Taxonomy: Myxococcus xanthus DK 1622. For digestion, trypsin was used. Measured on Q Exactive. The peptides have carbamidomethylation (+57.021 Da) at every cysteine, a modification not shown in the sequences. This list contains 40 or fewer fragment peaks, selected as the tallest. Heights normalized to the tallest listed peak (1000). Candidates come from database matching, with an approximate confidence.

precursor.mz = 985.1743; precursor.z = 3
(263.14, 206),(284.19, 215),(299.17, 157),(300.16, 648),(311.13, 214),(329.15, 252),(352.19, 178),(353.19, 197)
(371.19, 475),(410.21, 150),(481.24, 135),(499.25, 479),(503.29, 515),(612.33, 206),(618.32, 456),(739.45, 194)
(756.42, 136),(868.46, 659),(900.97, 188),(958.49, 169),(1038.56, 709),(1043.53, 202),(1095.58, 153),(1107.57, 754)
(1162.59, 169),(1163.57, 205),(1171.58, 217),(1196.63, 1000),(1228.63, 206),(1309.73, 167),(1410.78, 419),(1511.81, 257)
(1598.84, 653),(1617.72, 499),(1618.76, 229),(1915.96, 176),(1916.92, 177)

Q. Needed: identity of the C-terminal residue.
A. Residue: arginine (R).

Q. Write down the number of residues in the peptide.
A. It contains 30 residues.

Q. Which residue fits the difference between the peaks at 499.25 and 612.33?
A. It works out to 113.08, which fits leucine or isoleucine (L/I) (residue mass 113.08).

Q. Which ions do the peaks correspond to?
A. 503.29 (y5); 618.32 (y6); 1196.63 (y12); 1309.73 (y13); 1410.78 (y14); 1511.81 (y15); 756.42 (y15++); 1598.84 (y16); 900.97 (y18++); 958.49 (y19++); 1043.53 (y21++); 1107.57 (y23++); 1171.58 (y24++); 300.16 (b3); 371.19 (b4); 499.25 (b5); 612.33 (b6); 868.46 (b9); 1038.56 (b11); 1915.96 (b20); 1162.59 (y24-H2O++); 353.19 (b4-H2O); 481.24 (b5-H2O); 299.17 (int(LQG)); 311.13 (int(EAQ-H2O)); 329.15 (int(EAQ))

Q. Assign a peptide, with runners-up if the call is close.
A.
  GIEAQLQGAAVDAMSTTLSAGIHIDAGTVR (confident, 99%)

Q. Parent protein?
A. Isoquinoline 1-oxidoreductase, beta subunit (iorB, Q1DBH1), residues 622 to 651.

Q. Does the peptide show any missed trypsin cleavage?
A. None.

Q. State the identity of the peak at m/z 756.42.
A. What appears at m/z 756.42 is y15++, namely the last 15 residues (TTLSAGIHIDAGTVR), charge 2+.